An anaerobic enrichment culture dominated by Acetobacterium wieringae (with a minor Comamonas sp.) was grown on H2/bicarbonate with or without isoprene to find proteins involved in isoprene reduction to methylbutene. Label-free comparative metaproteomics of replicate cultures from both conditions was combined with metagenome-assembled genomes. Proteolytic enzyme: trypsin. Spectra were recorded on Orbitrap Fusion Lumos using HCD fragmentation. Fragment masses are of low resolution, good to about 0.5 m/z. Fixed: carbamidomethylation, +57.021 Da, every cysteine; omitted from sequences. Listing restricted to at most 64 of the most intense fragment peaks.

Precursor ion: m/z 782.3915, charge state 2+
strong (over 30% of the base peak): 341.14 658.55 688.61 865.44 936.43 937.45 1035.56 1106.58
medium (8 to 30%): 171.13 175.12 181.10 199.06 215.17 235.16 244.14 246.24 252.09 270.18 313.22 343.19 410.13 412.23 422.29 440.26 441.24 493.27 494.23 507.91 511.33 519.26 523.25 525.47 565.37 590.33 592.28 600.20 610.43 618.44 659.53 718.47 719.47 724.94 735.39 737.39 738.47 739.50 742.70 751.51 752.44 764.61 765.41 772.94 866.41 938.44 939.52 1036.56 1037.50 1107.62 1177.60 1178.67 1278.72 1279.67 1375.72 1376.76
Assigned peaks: 175.12 = y1 +R; 519.26 = y5; 590.33 = y6 +A; 737.39 = y7 +F; 865.44 = y8 +Q; 936.43 = y9 +A; 1035.56 = y10 +V; 1106.58 = y11 +A; 1177.60 = y12 +A; 1278.72 = y13 +T; 1375.72 = y14 +P; 688.61 = y14++; 343.19 = y3-H2O; 171.13 = b2-H2O; 440.26 = b5-H2O; 511.33 = b6-H2O; 610.43 = b7-H2O; 866.41 = y8 isotope; 937.45 = y9 isotope; 1036.56 = y10 isotope; 1107.62 = y11 isotope; 1178.67 = y12 isotope; 1376.76 = y14 isotope
Likeliest peptide: STPTAAVAQFASAGER (0.99)
Modifications: none | Theoretical neutral mass: 1562.7689 Da | Intensity explained: 51%